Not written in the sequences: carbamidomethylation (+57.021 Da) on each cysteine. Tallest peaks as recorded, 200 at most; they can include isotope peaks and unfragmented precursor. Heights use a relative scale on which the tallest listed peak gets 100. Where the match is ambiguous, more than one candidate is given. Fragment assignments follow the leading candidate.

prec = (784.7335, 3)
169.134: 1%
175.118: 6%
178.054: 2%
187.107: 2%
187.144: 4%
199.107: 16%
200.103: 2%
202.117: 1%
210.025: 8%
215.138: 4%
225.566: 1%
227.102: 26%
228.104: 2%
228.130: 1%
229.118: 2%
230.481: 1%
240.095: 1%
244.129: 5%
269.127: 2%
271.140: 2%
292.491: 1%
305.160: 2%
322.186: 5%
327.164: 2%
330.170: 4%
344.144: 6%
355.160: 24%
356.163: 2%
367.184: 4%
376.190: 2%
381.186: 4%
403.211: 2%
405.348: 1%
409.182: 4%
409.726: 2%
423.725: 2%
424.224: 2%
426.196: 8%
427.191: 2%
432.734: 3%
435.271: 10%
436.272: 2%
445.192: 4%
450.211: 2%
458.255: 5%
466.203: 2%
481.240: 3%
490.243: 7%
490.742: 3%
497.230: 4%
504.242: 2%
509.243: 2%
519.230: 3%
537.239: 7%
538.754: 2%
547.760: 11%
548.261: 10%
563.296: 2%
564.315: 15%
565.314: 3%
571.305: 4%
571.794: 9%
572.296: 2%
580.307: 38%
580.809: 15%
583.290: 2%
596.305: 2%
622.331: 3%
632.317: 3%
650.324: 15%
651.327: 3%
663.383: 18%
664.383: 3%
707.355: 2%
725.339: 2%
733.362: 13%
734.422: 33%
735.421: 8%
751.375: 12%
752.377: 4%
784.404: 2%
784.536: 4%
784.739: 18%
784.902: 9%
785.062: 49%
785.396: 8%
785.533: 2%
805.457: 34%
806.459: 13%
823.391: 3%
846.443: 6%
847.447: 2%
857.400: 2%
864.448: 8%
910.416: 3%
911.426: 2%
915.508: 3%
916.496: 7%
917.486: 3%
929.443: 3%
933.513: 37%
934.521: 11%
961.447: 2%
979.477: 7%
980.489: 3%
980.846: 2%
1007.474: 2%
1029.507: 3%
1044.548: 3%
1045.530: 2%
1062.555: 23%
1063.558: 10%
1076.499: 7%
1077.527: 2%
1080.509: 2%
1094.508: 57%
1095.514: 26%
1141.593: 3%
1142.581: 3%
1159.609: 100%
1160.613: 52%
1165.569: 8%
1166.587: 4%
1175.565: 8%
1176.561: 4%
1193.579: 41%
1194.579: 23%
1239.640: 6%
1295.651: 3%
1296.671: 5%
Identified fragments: 175.12 y1 +R, 322.19 y2 +F, 435.27 y3 +L, 564.32 y4 +E, 663.38 y5 +V, 734.42 y6 +A, 805.46 y7 +A, 933.51 y8 +Q, 1062.56 y9 +E, 1159.61 y10 +P, 580.31 y10++, 409.18 b4, 466.20 b5 +G, 537.24 b6 +A, 269.13 b6++, 650.32 b7 +L, 751.38 b8 +T, 376.19 b8++, 864.45 b9 +L, 432.73 b9++, 979.48 b10 +D, 490.24 b10++, 1094.51 b11 +D, 547.76 b11++, 1193.58 b12 +V, 305.16 y2-NH3, 915.51 y8-H2O, 916.50 y8-NH3, 458.26 y8-H2O++, 1044.55 y9-H2O, 1045.53 y9-NH3, 1141.59 y10-H2O, 1142.58 y10-NH3, 571.31 y10-H2O++, 571.79 y10-NH3++, 519.23 b6-H2O, 632.32 b7-H2O, 733.36 b8-H2O, 367.18 b8-H2O++, 846.44 b9-H2O, 423.73 b9-H2O++, 481.24 b10-H2O++, 1076.50 b11-H2O, 538.75 b11-H2O++, 1175.57 b12-H2O, 244.13 a3, 381.19 a4, 509.24 a6, 622.33 a7, 187.14 int. LT-CO, 199.11 int. PE-CO, 200.10 int. QA, 215.14 int. LT, 227.10 int. PE, 229.12 int. LD, 271.14 int. QAA, 344.14 int. LDD, 355.16 int. PEQ, 426.20 int. PEQA, 445.19 int. TLDD, 450.21 int. PSHGA, 563.30 int. PSHGAL, 596.31 int. PEQAAV, 228.10 int. PE M+1, 356.16 int. PEQ M+1, 436.27 y3 M+1, 490.74 b10++ M+1, 548.26 b11++ M+1, 565.31 y4 M+1, 572.30 y10-NH3++ M+1, 580.81 y10++ M+1, 651.33 b7 M+1, 664.38 y5 M+1, 735.42 y6 M+1, 752.38 b8 M+1, 806.46 y7 M+1, 847.45 b9-H2O M+1, 934.52 y8 M+1, 1063.56 y9 M+1, 1095.51 b11 M+1, 1160.61 y10 M+1, 1176.56 b12-H2O M+1, 1194.58 b12 M+1
Top candidate: SPSHGALTLDDVPEQAAVELFR - near certain
Calculated mass: 2351.1757 Da | Error: +1.2 ppm | Backbone bonds with an ion: 18 of 21

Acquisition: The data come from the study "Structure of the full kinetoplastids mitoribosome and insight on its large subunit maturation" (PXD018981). The study covers Leishmania tarentolae and Trypanosoma cruzi cruzi. The protease used was trypsin. The measurements were made on Q Exactive.